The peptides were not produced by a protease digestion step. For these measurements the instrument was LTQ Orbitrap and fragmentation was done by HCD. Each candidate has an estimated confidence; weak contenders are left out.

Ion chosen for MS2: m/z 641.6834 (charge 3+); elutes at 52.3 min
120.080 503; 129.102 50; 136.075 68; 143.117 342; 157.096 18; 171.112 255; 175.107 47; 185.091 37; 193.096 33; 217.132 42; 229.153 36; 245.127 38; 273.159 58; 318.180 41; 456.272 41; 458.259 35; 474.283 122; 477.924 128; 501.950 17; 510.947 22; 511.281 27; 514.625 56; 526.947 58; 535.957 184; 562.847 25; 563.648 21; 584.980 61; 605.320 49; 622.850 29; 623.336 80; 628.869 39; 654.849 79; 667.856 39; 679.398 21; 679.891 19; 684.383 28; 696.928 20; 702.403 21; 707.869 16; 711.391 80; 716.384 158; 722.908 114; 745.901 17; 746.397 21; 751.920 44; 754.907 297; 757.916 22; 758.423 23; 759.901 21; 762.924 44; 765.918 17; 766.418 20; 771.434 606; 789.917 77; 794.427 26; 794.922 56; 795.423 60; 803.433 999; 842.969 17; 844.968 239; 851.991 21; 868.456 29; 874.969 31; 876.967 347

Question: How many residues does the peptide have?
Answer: 18 residues.

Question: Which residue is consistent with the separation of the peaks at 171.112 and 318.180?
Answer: Difference 147.068, in line with phenylalanine (F) (residue mass 147.068).

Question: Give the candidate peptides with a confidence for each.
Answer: AVFPSIVGRPRHQGVM[Oxidation]VG (99%)

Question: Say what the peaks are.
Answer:
- 175.11: y2
- 605.32: y11^2
- 654.85: y12^2
- 711.39: y13^2
- 754.91: y14^2
- 803.43: y15^2
- 535.96: y15^3
- 876.97: y16^2
- 584.98: y16^3
- 171.11: b2
- 318.18: b3
- 771.43: b8
- 751.92: b14^2
- 874.97: b16^2
- 157.10: y2-H2O
- 622.85: y12-CH4SO^2
- 722.91: y14-CH4SO^2
- 745.90: y14-H2O^2
- 746.40: y14-NH3^2
- 794.43: y15-H2O^2
- 794.92: y15-NH3^2
- 844.97: y16-CH4SO^2
- 868.46: y16-NH3^2
- 143.12: a2
- 185.09: int PS
- 217.13: int FP-CO
- 245.13: int FP
- 120.08: F immonium
- 795.42: y15-NH3^2 isotope